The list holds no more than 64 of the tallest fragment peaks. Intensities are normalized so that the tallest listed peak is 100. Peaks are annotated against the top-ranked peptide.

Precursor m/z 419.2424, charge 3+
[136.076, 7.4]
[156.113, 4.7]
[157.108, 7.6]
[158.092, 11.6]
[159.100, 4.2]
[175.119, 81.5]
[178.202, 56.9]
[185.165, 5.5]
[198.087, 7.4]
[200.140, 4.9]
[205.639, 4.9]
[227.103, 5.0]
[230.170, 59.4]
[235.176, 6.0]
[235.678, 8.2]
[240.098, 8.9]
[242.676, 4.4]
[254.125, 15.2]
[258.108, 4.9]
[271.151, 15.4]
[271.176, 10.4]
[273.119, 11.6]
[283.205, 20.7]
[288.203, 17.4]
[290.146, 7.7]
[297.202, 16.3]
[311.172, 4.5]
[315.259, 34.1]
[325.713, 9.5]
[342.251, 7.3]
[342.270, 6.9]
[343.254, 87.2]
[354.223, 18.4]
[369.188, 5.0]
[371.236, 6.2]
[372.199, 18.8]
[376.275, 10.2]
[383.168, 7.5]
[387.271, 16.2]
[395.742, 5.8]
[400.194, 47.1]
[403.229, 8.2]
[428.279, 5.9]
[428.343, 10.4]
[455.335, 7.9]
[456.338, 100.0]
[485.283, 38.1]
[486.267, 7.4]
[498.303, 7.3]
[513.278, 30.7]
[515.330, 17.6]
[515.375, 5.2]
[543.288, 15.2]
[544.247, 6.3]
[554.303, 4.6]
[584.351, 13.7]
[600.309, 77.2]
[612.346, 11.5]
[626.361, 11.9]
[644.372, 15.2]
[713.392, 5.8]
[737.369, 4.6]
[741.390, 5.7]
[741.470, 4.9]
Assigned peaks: 157.108 (y_1-H2O+) | 158.092 (y_1-NH3+) | 175.119 (y_1+) | 254.125 (b_2-NH3+) | 271.151 (b_2+) | 271.176 (y_2-NH3+) | 288.203 (y_2+) | 372.199 (a_3+) | 383.168 (b_3-NH3+) | 387.271 (y_3+) | 400.194 (b_3+) | 485.283 (a_4+) | 498.303 (y_4-NH3+) | 513.278 (b_4+) | 515.330 (y_4+) | 584.351 (a_5+) | 612.346 (b_5+) | 626.361 (y_5-H2O+) | 644.372 (y_5+) | 713.392 (a_6+) | 741.390 (b_6+)
Rank 1: NREIVEQVIR (very high)
Elemental formula: C53H94N18O17 | Theoretical neutral mass: 1254.7044 Da | Precursor mass error: +0.7 ppm | Explained intensity: 37% | Bonds covered: 8 of 9 | Organism: Mus musculus | Measured neutral mass: 1254.705 Da | Residues whose order the peaks leave open: N1-R2

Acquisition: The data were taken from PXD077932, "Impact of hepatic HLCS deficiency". Species of origin: Mus musculus. Conditions of this sample: run type: fraction series; material: liver; genotype: Hlcs floxed; time: 24 h fasted; tmt mix: eGFP-injected control and iCre-injected Hlcs liver knockout; fraction: 2. Digestion: trypsin. MS2 spectra: HCD, acquired on Orbitrap Fusion Lumos.